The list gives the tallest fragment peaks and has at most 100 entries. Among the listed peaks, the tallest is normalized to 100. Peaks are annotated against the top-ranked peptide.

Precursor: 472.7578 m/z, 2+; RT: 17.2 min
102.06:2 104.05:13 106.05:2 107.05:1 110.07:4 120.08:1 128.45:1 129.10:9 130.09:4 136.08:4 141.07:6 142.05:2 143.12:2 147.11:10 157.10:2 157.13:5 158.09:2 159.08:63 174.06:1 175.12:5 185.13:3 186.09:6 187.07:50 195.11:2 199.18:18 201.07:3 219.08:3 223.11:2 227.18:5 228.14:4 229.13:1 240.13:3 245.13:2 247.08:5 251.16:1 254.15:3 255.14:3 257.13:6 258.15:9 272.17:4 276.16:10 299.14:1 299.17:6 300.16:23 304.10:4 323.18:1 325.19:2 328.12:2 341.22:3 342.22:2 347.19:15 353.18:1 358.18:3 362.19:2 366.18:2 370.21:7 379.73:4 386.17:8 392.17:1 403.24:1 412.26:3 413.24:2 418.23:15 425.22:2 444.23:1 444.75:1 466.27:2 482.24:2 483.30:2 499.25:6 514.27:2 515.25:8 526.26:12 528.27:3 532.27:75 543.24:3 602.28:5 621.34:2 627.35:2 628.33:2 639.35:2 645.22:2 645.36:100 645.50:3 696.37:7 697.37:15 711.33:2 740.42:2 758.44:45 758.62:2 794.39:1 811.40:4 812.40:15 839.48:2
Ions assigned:
ion	m/z
y1	147.11
y2	276.16
y3	347.19
y4	418.23
y5	532.27
y6	645.36
y6²⁺	323.18
y7	758.44
y7²⁺	379.73
b2	187.07
b3	300.16
b4	413.24
y1-H2O	129.10
y1-NH3	130.09
y2-H2O	258.15
y5-H2O	514.27
y5-NH3	515.25
y6-H2O	627.35
y6-NH3	628.33
a2	159.08
int(AL-CO)	157.13
int(NA-CO)	158.09
int(AL)	185.13
int(NA)	186.09
int(LI-CO)	199.18
int(LI)	227.18
int(IN)	228.14
int(NAA)	257.13
int(INA)	299.17
int(LIN)	341.22
int(INAA)	370.21
int(NAAE)	386.17
int(ALIN)	412.26
imm(E)	102.06
Candidates, best first: {"DALINAAEK": 0.99}
Mods: none; Share of listed intensity explained: 73%; Source protein: 5'-methylthioadenosine phosphorylase (SAMN02745219_00938, A0A1M6DJF8); Residues the ladder does not order: D1-A2

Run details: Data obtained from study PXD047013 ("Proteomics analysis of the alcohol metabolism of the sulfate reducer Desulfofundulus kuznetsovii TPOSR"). Sample species: Desulfofundulus sp. TPOSR. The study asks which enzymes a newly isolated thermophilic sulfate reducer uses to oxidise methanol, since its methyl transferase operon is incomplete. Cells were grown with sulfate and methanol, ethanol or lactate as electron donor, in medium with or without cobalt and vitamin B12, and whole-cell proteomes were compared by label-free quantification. Sample conditions: strain: TPOSR (DSM 110707); genome: GCF_011393055.1; material: cells; treatment: lactate (20 mM) as electron donor; time: mid-exponential phase. Protease: trypsin. Which instrument and fragmentation? Orbitrap Exploris 480 and HCD.